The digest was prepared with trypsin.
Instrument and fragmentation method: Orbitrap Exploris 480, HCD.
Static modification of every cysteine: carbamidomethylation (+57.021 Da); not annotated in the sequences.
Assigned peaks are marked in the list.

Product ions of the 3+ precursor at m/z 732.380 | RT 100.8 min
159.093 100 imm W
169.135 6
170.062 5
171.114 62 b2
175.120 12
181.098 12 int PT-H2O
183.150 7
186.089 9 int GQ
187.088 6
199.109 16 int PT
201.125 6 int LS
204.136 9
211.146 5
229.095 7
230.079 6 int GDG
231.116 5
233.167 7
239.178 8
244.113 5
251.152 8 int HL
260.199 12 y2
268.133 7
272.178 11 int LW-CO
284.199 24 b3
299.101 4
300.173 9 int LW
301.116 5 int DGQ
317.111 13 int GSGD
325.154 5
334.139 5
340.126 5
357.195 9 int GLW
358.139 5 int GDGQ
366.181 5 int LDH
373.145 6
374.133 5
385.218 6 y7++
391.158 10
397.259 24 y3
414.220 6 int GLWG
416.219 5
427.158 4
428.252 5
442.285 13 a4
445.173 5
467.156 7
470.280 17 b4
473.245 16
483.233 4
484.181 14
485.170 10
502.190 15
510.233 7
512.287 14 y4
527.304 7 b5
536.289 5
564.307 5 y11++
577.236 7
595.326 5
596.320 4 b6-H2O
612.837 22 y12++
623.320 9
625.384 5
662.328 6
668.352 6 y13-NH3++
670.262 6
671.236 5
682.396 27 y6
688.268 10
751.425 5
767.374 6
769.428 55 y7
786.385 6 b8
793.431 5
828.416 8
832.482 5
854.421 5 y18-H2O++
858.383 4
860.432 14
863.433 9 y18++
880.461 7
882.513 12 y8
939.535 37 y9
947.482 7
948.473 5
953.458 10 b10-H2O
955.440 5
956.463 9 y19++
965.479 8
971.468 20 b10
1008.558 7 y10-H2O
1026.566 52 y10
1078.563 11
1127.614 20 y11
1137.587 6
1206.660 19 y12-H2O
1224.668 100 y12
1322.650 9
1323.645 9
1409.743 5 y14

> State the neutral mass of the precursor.
2194.118 Da, where the mass equals 3 times (m/z − 1.00728).

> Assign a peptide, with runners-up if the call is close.
IGLWGSGDGQPTSGLSGLDHLK, 99%

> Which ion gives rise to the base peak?
The ion observed at m/z 159.093 is imm W. It represents the immonium ion of tryptophan.